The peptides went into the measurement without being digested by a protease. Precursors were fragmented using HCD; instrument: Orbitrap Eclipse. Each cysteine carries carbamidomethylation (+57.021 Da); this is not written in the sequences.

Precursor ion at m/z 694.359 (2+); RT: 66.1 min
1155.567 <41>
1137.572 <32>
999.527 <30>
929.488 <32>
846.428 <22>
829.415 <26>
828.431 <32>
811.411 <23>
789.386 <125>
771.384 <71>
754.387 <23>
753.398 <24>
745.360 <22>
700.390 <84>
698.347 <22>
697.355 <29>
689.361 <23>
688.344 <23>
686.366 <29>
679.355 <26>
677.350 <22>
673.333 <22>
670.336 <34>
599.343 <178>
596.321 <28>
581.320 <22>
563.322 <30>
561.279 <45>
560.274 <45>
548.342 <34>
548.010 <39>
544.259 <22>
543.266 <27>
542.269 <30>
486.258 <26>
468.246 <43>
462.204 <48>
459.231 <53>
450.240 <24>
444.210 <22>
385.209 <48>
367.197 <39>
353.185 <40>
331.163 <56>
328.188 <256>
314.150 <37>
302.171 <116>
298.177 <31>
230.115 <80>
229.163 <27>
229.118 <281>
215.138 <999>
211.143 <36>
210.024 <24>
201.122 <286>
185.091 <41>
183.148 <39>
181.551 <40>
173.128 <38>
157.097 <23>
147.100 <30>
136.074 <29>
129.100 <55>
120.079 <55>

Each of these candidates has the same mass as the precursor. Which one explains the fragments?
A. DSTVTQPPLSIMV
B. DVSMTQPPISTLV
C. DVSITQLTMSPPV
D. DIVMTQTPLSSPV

Select D (DIVMTQTPLSSPV). Per candidate, the matched b and y ions number 0 for A, 0 for B, 1 for C and 13 for D.

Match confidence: high
Labelled peaks: 215.138: y2 | 302.171: y3 | 599.343: y6 | 700.390: y7 | 828.431: y8 | 929.488: y9 | 229.118: b2 | 328.188: b3 | 459.231: b4 | 560.274: b5 | 688.344: b6 | 789.386: b7 | 999.527: b9 | 581.320: y6-18 | 811.411: y8-17 | 542.269: b5-18 | 670.336: b6-18 | 771.384: b7-18 | 1155.567: b11-18 | 201.122: a2 | 157.097: SP-28 internal | 183.148: PL-28 internal | 185.091: SP internal | 211.143: PL internal | 230.115: TQ internal | 298.177: PLS internal | 331.163: TQT internal | 385.209: PLSS internal | 462.204: MTQT internal